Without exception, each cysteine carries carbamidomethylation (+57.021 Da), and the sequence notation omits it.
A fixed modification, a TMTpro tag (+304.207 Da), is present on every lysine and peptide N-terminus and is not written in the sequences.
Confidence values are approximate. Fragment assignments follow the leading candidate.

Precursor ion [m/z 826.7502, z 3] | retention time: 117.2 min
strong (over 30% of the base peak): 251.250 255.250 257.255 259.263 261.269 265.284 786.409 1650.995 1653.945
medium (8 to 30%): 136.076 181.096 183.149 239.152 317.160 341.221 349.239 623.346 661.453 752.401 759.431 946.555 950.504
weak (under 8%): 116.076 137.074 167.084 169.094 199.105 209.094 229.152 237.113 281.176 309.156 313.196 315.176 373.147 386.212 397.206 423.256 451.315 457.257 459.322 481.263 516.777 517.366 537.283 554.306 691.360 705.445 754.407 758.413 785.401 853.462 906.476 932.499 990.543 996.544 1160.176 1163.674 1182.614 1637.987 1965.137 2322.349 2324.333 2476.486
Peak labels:
* 136.076 = Y immonium
* 386.212 = y4
* 457.257 = y5
* 537.283 = y6-NH3
* 554.306 = y6
* 623.346 = b3
* 752.401 = y8
* 758.413 = a4
* 786.409 = b4
* 853.462 = y9
* 932.499 = y10-H2O
* 950.504 = y10
* 996.544 = b6
* 1182.614 = b8
Suggested sequence: NFGYPLGEMSQPTPTPAPGGR, probability 90%
Formula: C104[13C]7H169N27[15N]2O33S
Error: -1.9 ppm
Explained intensity: 15%
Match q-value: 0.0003
Precursor neutral mass: 2477.229 Da
Residues the ladder does not order: N1-G3, P5-L6, G7-E8, M9-Q11, P14-T15, P18-R21

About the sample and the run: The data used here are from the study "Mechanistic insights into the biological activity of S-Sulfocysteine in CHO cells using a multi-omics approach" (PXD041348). The sample is from Cricetulus griseus. Experimental condition: run type: fraction series; strain: CHO-K1 GS; material: cells; extract: tryptic peptides, high pH reversed-phase fraction; fraction: fraction 3. Digestion was done with trypsin. The peptides were measured on timsTOF Pro.